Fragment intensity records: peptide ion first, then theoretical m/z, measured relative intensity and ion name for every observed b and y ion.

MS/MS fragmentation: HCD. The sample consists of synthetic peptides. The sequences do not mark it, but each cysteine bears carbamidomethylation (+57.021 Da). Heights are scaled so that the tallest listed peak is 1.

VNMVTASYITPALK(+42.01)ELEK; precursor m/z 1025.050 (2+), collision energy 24
147.113 ... 0.03 "y1"
214.119 ... 0.24 "b2"
276.155 ... 0.03 "y2"
345.159 ... 0.49 "b3"
444.228 ... 0.18 "b4"
518.282 ... 0.08 "y4"
545.275 ... 0.10 "b5"
616.312 ... 0.14 "b6"
688.388 ... 0.10 "y5"
703.344 ... 0.09 "b7"
866.408 ... 0.14 "b8"
969.562 ... 0.97 "y8"
979.492 ... 0.14 "b9"
1070.609 ... 1.00 "y9"
1080.539 ... 0.12 "b10"
1183.693 ... 0.94 "y10"
1346.757 ... 0.51 "y11"
1433.789 ... 0.64 "y12"
1504.826 ... 0.37 "y13"
1605.873 ... 0.56 "y14"
1704.942 ... 0.03 "y15"

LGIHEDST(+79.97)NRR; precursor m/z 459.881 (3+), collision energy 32
166.114 ... 0.09 "y2²⁺"
171.113 ... 0.61 "b2"
175.119 ... 1.00 "y1"
223.135 ... 0.95 "y3²⁺"
547.722 ... 0.26 "y8²⁺"
550.298 ... 0.18 "b5"
632.775 ... 0.21 "y10²⁺"
665.325 ... 0.87 "b6"

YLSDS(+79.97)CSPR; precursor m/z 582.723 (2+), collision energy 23
175.119 ... 0.09 "y1"
272.172 ... 0.10 "y2"
277.155 ... 0.40 "b2"
364.187 ... 0.05 "b3"
444.650 ... 0.03 "y7²⁺"
501.192 ... 0.04 "y8²⁺"
686.233 ... 0.06 "y5"
801.260 ... 0.08 "y6"
888.292 ... 1.00 "y7"
1001.376 ... 0.07 "y8"

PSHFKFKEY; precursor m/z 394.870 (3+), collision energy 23
161.579 ... 0.05 "b3²⁺"
182.081 ... 0.55 "y1"
185.092 ... 0.09 "b2"
235.113 ... 0.03 "b4²⁺"
293.647 ... 0.06 "y4²⁺"
299.161 ... 0.66 "b5²⁺"
311.124 ... 0.03 "y2"
322.151 ... 0.22 "b3"
357.695 ... 0.12 "y5²⁺"
372.695 ... 0.03 "b6²⁺"
431.229 ... 0.22 "y6²⁺"
436.742 ... 0.15 "b7²⁺"
439.219 ... 0.06 "y3"
469.219 ... 0.05 "b4"
499.758 ... 0.18 "y7²⁺"
501.264 ... 0.25 "b8²⁺"
543.274 ... 1.00 "y8²⁺"
586.287 ... 0.21 "y4"
597.314 ... 0.02 "b5"
714.382 ... 0.07 "y5"
861.451 ... 0.06 "y6"

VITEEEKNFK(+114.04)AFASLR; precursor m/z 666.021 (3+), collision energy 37
175.119 ... 0.46 "y1"
213.160 ... 0.31 "b2"
288.203 ... 0.15 "y2"
314.207 ... 0.04 "b3"
375.235 ... 0.20 "y3"
443.250 ... 0.02 "b4"
446.272 ... 0.39 "y4"
453.761 ... 0.02 "y7²⁺"
527.296 ... 0.03 "y8²⁺"
593.341 ... 0.59 "y5"
648.365 ... 0.20 "y10²⁺"
664.378 ... 1.00 "y6"
712.886 ... 0.09 "y11²⁺"
777.407 ... 0.08 "y12²⁺"
841.928 ... 0.08 "y13²⁺"
892.452 ... 0.19 "y14²⁺"
906.516 ... 0.41 "y7"
943.473 ... 0.03 "b8"
948.994 ... 0.03 "y15²⁺"
1053.584 ... 0.51 "y8"
1090.542 ... 0.03 "b9"
1167.627 ... 0.70 "y9"
1295.722 ... 0.14 "y10"
1424.765 ... 0.06 "y11"
1553.807 ... 0.04 "y12"

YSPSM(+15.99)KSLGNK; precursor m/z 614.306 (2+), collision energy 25
251.103 ... 0.08 "b2"
489.258 ... 1.00 "y9²⁺"
532.774 ... 0.12 "y10²⁺"
977.508 ... 0.12 "y9"

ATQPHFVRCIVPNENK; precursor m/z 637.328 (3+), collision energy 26
173.092 ... 0.05 "b2"
261.156 ... 0.08 "y2"
565.293 ... 0.03 "y9²⁺"
601.294 ... 0.15 "y5"
605.811 ... 0.05 "b10²⁺"
614.827 ... 0.03 "y10²⁺"
655.345 ... 0.10 "b11²⁺"
688.361 ... 0.05 "y11²⁺"
700.362 ... 0.03 "y6"
756.891 ... 0.08 "y12²⁺"
805.417 ... 1.00 "y13²⁺"
825.414 ... 0.08 "b14²⁺"
869.446 ... 0.10 "y14²⁺"

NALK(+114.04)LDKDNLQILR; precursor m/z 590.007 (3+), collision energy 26
175.119 ... 0.13 "y1"
186.087 ... 0.35 "b2"
288.203 ... 0.12 "y2"
299.171 ... 0.22 "b3"
378.740 ... 0.06 "y6²⁺"
401.287 ... 0.26 "y3"
500.301 ... 0.10 "y8²⁺"
529.346 ... 0.52 "y4"
541.309 ... 0.11 "b4"
557.814 ... 0.11 "y9²⁺"
614.356 ... 0.72 "y10²⁺"
642.430 ... 0.13 "y5"
735.425 ... 0.99 "y11²⁺"
769.420 ... 0.11 "b6"
791.967 ... 1.00 "y12²⁺"
827.486 ... 0.19 "y13²⁺"
871.500 ... 0.13 "y7"

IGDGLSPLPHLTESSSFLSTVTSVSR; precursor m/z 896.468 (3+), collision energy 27
171.113 ... 0.06 "b2"
175.119 ... 0.03 "y1"
262.151 ... 0.07 "y2"
286.140 ... 0.09 "b3"
343.161 ... 0.20 "b4"
361.219 ... 0.04 "y3"
448.251 ... 0.16 "y4"
456.245 ... 0.14 "b5"
543.277 ... 0.10 "b6"
549.299 ... 0.46 "y5"
592.320 ... 0.01 "y11²⁺"
601.332 ... 0.01 "b12²⁺"
640.330 ... 0.03 "b7"
648.367 ... 0.28 "y6"
665.854 ... 0.03 "b13²⁺"
709.370 ... 0.03 "b14²⁺"
743.873 ... 0.04 "y14²⁺"
749.415 ... 0.39 "y7"
752.886 ... 0.04 "b15²⁺"
753.414 ... 0.07 "b8"
796.402 ... 0.07 "b16²⁺"
836.447 ... 1.00 "y8"
869.936 ... 0.18 "b17²⁺"
919.468 ... 0.01 "y17²⁺"
926.478 ... 0.12 "b18²⁺"
949.531 ... 0.42 "y9"
967.995 ... 0.30 "y18²⁺"
969.994 ... 0.04 "b19²⁺"
987.526 ... 0.02 "b10"
1024.537 ... 0.04 "y19²⁺"
1070.052 ... 0.01 "b21²⁺"
1073.063 ... 0.40 "y20²⁺"
1096.600 ... 0.15 "y10"
1100.610 ... 0.03 "b11"
1116.579 ... 0.41 "y21²⁺"
1120.576 ... 0.01 "b22²⁺"
1173.121 ... 0.03 "y22²⁺"
1183.632 ... 0.09 "y11"
1201.658 ... 0.06 "b12"
1213.626 ... 0.01 "b24²⁺"
1259.145 ... 0.05 "y24²⁺"
1270.664 ... 0.05 "y12"
1287.656 ... 0.09 "y25²⁺"
1330.700 ... 0.02 "b13"
1357.696 ... 0.05 "y13"
1417.732 ... 0.02 "b14"
1486.738 ... 0.03 "y14"
1587.786 ... 0.05 "y15"
1591.796 ... 0.02 "b16"
1700.870 ... 0.02 "y16"
1738.865 ... 0.03 "b17"